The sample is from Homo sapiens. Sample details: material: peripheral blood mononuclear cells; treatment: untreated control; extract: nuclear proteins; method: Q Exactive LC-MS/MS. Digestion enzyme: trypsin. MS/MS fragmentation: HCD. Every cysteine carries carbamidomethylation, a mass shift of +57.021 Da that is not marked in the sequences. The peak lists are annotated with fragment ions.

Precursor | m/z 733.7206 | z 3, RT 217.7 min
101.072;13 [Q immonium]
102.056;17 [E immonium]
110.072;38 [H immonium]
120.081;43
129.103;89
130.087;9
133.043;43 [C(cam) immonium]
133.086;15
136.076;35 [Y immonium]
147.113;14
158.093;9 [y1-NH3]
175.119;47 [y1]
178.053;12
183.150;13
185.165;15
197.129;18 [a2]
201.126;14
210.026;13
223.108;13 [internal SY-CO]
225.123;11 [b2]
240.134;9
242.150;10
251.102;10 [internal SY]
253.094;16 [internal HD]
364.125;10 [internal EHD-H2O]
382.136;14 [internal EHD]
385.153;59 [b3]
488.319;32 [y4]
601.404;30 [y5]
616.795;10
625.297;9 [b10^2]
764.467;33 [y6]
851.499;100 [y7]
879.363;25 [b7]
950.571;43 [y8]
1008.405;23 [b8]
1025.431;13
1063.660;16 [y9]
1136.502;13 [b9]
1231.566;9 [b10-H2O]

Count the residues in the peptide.
18 residues in total.

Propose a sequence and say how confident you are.
[Gln->pyro-Glu]-QLCLEHDEKLVSYLSLLR (99%)